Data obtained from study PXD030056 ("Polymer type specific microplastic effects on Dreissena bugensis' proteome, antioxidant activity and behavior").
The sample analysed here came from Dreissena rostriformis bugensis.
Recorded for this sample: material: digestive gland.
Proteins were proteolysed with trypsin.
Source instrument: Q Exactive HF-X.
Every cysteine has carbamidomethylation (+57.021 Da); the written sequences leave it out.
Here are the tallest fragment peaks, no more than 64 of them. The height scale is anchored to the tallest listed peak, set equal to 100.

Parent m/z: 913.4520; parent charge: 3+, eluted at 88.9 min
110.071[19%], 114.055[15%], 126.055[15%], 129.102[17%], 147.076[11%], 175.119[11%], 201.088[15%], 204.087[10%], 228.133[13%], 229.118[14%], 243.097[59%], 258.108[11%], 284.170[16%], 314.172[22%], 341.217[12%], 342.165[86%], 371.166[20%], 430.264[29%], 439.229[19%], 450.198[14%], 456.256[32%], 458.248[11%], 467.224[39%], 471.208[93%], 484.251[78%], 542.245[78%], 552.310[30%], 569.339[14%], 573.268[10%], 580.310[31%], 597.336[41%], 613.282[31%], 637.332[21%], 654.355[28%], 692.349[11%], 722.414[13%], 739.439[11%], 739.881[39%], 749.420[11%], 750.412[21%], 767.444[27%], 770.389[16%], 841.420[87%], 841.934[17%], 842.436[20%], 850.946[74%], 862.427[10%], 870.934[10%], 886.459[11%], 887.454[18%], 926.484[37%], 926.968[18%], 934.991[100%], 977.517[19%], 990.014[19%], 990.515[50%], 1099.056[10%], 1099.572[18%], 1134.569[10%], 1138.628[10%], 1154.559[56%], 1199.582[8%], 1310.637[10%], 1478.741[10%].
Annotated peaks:
y2 284.170
y6 770.389
y7 926.484
y14++ 850.946
y15++ 886.459
y16++ 934.991
y19++ 1099.056
y20++ 1134.569
b1 114.055
b2 243.097
b3 342.165
b4 471.208
b5 542.245
b6 613.282
y1-H2O 129.102
y14-H2O++ 841.934
y14-NH3++ 842.436
y17-H2O++ 990.014
y17-NH3++ 990.515
a3 314.172
internal-EA 201.088
internal-EV 229.118
internal-EQ 258.108
internal-PAPSN 467.224
immonium H 110.071
Peptide matches:
* [+42.0106]-AEVEAAEQPAPSNTYVIRPNFQHK	very strong
Modified residues: acetylation on the N-terminus; Theoretical neutral mass: 2737.3460 Da; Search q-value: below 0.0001; Observed mass: 2737.334 Da